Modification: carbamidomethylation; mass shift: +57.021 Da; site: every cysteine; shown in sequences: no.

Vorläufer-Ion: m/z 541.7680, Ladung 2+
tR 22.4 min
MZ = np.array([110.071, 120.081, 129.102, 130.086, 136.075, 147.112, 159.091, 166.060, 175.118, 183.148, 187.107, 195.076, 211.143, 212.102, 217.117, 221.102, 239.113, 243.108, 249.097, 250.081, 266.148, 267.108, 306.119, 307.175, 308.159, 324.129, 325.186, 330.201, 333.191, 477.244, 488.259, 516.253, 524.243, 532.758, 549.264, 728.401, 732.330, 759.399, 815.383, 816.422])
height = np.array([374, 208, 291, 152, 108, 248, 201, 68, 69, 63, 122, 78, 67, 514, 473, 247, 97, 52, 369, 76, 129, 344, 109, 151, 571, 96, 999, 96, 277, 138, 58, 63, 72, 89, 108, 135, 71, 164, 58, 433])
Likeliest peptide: EHGPLSEWK (confidence 0.99)
Modifications: none | Chemical formula: C49H71N13O15 | Theoretical neutral mass: 1081.5193 Da | Error: +2.0 ppm | Intensity explained: 47% | Bond coverage: 6 of 8 | Source protein: 60S ribosomal protein L10-like (LOC116308881, A0A6P8J675) | Position in protein: 202-210 | Order taken from the database: P4-L5, S6-E7
Fragment assignments: y1 = 147.112 | y2 = 333.191 | y4 = 549.264 | y6 = 759.399 | y7 = 816.422 | y8^2 = 477.244 | b2 = 267.108 | b3 = 324.129 | y1-H2O = 129.102 | y1-NH3 = 130.086 | b2-H2O = 249.097 | b3-H2O = 306.119 | b5-H2O = 516.253 | b7-H2O = 732.330 | a2 = 239.113 | parent-H2O^2 = 532.758 | int(PL-CO) = 183.148 | int(PL) = 211.143 | H immonium = 110.071 | W immonium = 159.091

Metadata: The origin of the sample is Actinia fragacea. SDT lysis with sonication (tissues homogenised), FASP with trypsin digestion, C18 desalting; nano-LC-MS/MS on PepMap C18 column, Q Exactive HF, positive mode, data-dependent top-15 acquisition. Sample conditions: extract: SDT buffer protein extract, trypsin digest. The protease used was trypsin. The instrument in this experiment was Q Exactive HF.